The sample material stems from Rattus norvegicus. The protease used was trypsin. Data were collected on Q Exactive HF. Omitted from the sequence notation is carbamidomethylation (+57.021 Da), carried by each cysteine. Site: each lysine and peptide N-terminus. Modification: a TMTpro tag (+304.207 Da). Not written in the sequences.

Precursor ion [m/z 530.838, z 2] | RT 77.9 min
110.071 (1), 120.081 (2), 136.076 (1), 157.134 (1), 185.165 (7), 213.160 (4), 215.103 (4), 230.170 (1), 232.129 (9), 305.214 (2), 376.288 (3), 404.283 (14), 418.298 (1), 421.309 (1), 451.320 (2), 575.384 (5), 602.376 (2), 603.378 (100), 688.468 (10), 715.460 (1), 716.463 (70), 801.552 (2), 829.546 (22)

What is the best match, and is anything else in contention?
* VQAILVN | fairly high

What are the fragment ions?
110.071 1 ?
120.081 2 ?
136.076 1 ?
157.134 1 ?
185.165 7 internal LV-CO
213.160 4 internal LV
215.103 4 y2-NH3
230.170 1 ?
232.129 9 y2
305.214 2 tag ion
376.288 3 a1
404.283 14 b1
418.298 1 ?
421.309 1 ?
451.320 2 ?
575.384 5 a3
602.376 2 ?
603.378 100 b3
688.468 10 a4
715.460 1 ?
716.463 70 b4
801.552 2 a5
829.546 22 b5

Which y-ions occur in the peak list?
y2.

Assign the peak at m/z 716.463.
The identity of the m/z 716.463 peak is b4: the first 4 residues (VQAI), charge 1+.

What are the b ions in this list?
b1, b3, b4 and b5.

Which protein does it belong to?
Succinate--CoA ligase [ADP-forming] subunit beta, mitochondrial (Sucla2, A0A8I6A1U8), residues 358 to 364.